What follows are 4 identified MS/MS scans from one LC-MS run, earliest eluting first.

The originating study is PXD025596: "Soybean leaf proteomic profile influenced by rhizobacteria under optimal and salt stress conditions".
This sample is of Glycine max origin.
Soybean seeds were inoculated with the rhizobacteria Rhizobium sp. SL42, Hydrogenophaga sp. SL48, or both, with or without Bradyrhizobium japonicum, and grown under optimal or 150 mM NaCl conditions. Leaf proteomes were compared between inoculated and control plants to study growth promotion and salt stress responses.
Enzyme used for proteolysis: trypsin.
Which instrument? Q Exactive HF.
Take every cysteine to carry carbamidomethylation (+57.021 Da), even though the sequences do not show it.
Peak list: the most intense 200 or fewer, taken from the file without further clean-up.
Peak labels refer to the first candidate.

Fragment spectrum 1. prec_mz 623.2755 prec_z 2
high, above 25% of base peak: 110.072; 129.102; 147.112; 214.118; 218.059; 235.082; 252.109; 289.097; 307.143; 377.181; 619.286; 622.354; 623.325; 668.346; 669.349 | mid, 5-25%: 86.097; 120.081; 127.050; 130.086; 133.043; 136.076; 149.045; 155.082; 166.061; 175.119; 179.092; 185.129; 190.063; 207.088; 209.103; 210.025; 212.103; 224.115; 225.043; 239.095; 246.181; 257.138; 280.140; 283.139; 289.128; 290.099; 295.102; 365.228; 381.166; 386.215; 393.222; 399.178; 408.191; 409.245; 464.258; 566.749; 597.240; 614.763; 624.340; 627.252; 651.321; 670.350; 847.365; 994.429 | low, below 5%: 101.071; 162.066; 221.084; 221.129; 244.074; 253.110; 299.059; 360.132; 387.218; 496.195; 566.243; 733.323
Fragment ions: [(147.11, "y1"), (307.14, "y2"), (408.19, "y3"), (619.29, "y5"), (733.32, "y6"), (847.37, "y7"), (994.43, "y8"), (566.24, "y9++"), (252.11, "b2"), (399.18, "b3"), (627.25, "b5"), (129.10, "y1-H2O"), (130.09, "y1-NH3"), (235.08, "b2-NH3"), (381.17, "b3-H2O"), (496.20, "b4-NH3"), (224.12, "a2"), (614.76, "prec-NH3++"), (110.07, "H immonium"), (120.08, "F immonium"), (133.04, "C(cam) immonium"), (253.11, "b2 iso1"), (566.75, "y9++ iso1")]
Likeliest peptide: NHFNNPNTCK [99%]
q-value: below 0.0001
Protein's organism: Glycine max
Measured neutral mass: 1244.536 Da

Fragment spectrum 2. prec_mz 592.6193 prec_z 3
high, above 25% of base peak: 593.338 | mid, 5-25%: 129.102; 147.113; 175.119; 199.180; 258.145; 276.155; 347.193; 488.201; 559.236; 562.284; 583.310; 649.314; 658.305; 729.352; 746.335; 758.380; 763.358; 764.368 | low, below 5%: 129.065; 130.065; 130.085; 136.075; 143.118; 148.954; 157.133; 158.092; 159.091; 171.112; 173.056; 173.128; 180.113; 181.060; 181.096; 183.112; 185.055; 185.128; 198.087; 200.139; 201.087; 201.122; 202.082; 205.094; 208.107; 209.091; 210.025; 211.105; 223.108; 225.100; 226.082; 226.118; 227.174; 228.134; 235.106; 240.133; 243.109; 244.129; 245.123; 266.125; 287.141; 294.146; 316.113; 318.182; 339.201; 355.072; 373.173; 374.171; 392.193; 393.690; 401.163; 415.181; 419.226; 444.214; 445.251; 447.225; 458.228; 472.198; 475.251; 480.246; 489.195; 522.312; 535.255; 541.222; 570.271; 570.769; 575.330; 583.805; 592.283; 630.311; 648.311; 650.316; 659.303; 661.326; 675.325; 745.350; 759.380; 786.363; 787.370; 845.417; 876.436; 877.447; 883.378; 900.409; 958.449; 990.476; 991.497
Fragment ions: [(147.11, "y1"), (276.16, "y2"), (347.19, "y3"), (475.25, "y4"), (562.28, "y5"), (649.31, "y6"), (763.36, "y7"), (876.44, "y8"), (990.48, "y9"), (244.13, "b2"), (373.17, "b3"), (488.20, "b4"), (559.24, "b5"), (658.31, "b6"), (786.36, "b7"), (900.41, "b8"), (129.10, "y1-H2O"), (130.09, "y1-NH3"), (258.15, "y2-H2O"), (458.23, "y4-NH3"), (745.35, "y7-H2O"), (746.34, "y7-NH3"), (226.12, "b2-H2O"), (541.22, "b5-H2O"), (883.38, "b8-NH3"), (630.31, "a6"), (143.12, "int. AV-CO"), (171.11, "int. AV"), (200.14, "int. VQ-CO"), (201.09, "int. AE"), (202.08, "int. NS"), (228.13, "int. VQ"), (243.11, "int. QN"), (316.11, "int. EDA"), (415.18, "int. EDAV"), (650.32, "y6 iso1"), (659.30, "b6 iso1"), (764.37, "y7 iso1"), (787.37, "b7 iso1"), (877.45, "y8 iso1")]
Likeliest peptide: DKEDAVQNLNSSQAEK [99%]
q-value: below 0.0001
Protein's organism: Glycine max
Measured neutral mass: 1774.836 Da

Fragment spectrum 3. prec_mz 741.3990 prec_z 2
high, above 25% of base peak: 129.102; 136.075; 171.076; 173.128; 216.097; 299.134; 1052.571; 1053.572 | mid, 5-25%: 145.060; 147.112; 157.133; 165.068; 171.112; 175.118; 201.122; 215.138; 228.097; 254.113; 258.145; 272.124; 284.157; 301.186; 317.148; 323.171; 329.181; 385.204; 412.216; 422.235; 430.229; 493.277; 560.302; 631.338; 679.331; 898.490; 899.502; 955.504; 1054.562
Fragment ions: [(147.11, "y1"), (560.30, "y5"), (631.34, "y6"), (898.49, "y9"), (1052.57, "y11"), (145.06, "b2"), (216.10, "b3"), (329.18, "b4"), (430.23, "b5"), (129.10, "y1-H2O"), (258.15, "y2-NH3"), (412.22, "b5-H2O"), (301.19, "a4"), (171.11, "int. AV"), (215.14, "int. LT"), (323.17, "int. PGPA"), (422.24, "int. PGPAV"), (493.28, "int. PGPAVA"), (1053.57, "y11 iso1")]
Likeliest peptide: SGALTPGPAVAGEVQK [99%]
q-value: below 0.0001
Protein's organism: Glycine max
Measured neutral mass: 1480.783 Da

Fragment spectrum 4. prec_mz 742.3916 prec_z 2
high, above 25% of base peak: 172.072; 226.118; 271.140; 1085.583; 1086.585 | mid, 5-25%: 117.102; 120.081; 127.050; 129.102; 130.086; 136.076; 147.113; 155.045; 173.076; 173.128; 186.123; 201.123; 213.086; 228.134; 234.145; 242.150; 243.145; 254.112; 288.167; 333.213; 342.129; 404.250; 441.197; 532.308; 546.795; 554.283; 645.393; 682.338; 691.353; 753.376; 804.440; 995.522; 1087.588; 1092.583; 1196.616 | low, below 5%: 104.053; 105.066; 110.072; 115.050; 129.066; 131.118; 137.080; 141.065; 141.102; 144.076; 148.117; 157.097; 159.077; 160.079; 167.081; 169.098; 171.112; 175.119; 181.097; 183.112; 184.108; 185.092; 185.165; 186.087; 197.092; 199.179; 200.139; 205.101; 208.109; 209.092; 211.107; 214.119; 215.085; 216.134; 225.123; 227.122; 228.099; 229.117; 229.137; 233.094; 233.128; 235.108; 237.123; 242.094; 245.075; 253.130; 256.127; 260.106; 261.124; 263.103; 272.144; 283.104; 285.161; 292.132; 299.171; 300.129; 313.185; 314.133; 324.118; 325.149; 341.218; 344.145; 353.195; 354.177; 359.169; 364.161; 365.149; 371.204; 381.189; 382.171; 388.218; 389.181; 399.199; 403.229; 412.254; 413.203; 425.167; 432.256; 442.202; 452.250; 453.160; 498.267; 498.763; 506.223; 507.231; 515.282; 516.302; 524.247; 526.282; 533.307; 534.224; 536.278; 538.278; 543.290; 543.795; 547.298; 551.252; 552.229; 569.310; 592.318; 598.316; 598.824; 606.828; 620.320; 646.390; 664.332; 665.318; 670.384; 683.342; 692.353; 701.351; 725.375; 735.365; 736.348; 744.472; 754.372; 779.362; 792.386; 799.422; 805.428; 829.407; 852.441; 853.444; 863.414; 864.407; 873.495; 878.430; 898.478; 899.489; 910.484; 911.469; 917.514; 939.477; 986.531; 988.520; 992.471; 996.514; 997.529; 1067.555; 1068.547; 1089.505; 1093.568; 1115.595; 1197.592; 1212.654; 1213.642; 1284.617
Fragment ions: [(147.11, "y1"), (234.15, "y2"), (333.21, "y3"), (404.25, "y4"), (532.31, "y5"), (645.39, "y6"), (1085.58, "y10"), (543.29, "y10++"), (1213.64, "y11"), (172.07, "b2"), (271.14, "b3"), (399.20, "b4"), (129.10, "y1-H2O"), (130.09, "y1-NH3"), (216.13, "y2-H2O"), (515.28, "y5-NH3"), (1068.55, "y10-NH3"), (1196.62, "y11-NH3"), (598.32, "y11-H2O++"), (155.05, "b2-NH3"), (253.13, "b3-H2O"), (254.11, "b3-NH3"), (381.19, "b4-H2O"), (382.17, "b4-NH3"), (144.08, "a2"), (243.15, "a3"), (371.20, "a4"), (171.11, "int. AV"), (185.09, "int. PD-CO"), (186.12, "int. NV-CO"), (200.14, "int. VQ-CO"), (201.12, "int. EV-CO"), (211.11, "int. EV-H2O"), (213.09, "int. PD"), (214.12, "int. NV"), (226.12, "int. QP"), (228.13, "int. VQ"), (229.12, "int. EV"), (242.15, "int. LQ"), (245.08, "int. DE"), (299.17, "int. QAV"), (313.19, "int. LQA"), (324.12, "int. PDE-H2O"), (341.22, "int. VLQ"), (342.13, "int. PDE"), (344.15, "int. DEV"), (412.25, "int. VLQA"), (441.20, "int. PDEV"), (554.28, "int. PDEVL"), (682.34, "int. PDEVLQ"), (148.12, "y1 iso1"), (173.08, "b2 iso1"), (227.12, "int. QP iso1"), (229.14, "int. VQ iso1"), (272.14, "b3 iso1"), (442.20, "int. PDEV iso1"), (533.31, "y5 iso1"), (543.80, "y10++ iso1"), (683.34, "int. PDEVLQ iso1"), (1086.59, "y10 iso1"), (1087.59, "y10 iso2")]
Likeliest peptide: GNVQPDEVLQAVSK [99%]
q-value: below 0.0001
Protein's organism: Glycine max
Measured neutral mass: 1482.769 Da